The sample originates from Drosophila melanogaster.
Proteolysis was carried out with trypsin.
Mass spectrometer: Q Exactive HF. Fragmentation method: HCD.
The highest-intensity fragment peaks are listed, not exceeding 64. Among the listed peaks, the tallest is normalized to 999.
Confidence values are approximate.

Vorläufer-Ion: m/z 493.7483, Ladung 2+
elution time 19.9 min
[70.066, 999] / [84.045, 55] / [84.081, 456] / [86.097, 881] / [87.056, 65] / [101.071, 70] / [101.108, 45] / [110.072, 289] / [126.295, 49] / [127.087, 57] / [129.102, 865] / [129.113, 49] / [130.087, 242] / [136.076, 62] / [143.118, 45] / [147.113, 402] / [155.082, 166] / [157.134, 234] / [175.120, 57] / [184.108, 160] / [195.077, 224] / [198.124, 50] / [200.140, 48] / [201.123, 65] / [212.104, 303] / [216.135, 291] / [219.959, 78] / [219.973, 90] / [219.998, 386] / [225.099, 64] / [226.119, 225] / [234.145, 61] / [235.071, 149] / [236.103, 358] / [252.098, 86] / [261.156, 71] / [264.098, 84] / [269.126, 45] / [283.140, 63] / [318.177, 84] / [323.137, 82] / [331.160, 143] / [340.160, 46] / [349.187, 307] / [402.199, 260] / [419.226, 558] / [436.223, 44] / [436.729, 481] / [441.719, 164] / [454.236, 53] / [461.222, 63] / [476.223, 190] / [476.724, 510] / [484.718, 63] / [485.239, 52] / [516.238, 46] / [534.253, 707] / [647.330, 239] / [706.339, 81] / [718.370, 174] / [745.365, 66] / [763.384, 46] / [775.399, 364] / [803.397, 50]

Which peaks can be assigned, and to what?
147.113 [y1 +K], 261.156 [y2 +N], 318.177 [y3 +G], 419.226 [y4 +T], 534.253 [y5 +D], 647.330 [y6 +I], 718.370 [y7 +A], 775.399 [y8 +G], 436.729 [y9^2+ +P], 212.104 [b2 +NP], 269.126 [b3 +G], 340.160 [b4 +A], 129.102 [y1-H2O], 130.087 [y1-NH3], 402.199 [y4-NH3], 516.238 [y5-H2O], 195.077 [b2-NH3], 252.098 [b3-NH3], 323.137 [b4-NH3], 436.223 [b5-NH3], 87.056 [a1], 184.108 [a2], 485.239 [p-NH3^2+], 127.087 [PG-CO internal], 155.082 [PG internal], 226.119 [PGA internal], 70.066 [imm. P], 84.081 [imm. K-NH3], 86.097 [imm. L/I], 101.108 [imm. K]

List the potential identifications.
* NPGAIDTGNK (prob. 99%)

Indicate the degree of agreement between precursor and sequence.
From the calculated m/z, 493.7487, an error of -0.8 ppm follows.

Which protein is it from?
LD30822p (Dmel\CG6293, Q9VH02), residues 475 to 484.